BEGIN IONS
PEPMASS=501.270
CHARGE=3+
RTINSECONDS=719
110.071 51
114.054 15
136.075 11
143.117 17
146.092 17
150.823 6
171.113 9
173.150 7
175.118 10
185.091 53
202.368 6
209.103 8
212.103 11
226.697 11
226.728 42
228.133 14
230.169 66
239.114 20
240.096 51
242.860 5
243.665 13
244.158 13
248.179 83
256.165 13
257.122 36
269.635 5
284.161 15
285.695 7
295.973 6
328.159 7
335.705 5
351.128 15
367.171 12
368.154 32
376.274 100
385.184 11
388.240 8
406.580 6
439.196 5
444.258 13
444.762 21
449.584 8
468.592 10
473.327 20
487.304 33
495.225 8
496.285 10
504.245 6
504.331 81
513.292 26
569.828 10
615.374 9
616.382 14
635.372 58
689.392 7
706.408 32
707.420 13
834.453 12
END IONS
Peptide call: (ac)-AAVQQQQAMQK(tmt)
Reliability: very high, 99%
Chemical formula: C60[13C]4H109N18[15N]O20S
Calculated mass: 1500.7922 Da
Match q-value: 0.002
Labelled peaks: b1 = 114.054, b2 = 185.091, intact tag = 230.169, y2-NH3++ = 244.158, a3 = 256.165, b3 = 284.161, internal QQA = 328.159, y1 = 376.274, internal QQQ = 385.184, y2-NH3 = 487.304, y2 = 504.331, y3 = 635.372, y4 = 706.408, y4 isotope = 707.420

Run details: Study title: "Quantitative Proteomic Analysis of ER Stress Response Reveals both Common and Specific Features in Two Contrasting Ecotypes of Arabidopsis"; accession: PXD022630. The sample originates from Arabidopsis thaliana. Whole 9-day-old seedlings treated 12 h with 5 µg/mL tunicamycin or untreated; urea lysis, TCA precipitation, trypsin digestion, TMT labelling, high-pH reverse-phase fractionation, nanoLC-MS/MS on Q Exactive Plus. Experimental condition: material: whole seedlings. The proteins had been digested by trypsin. Fragmentation: HCD.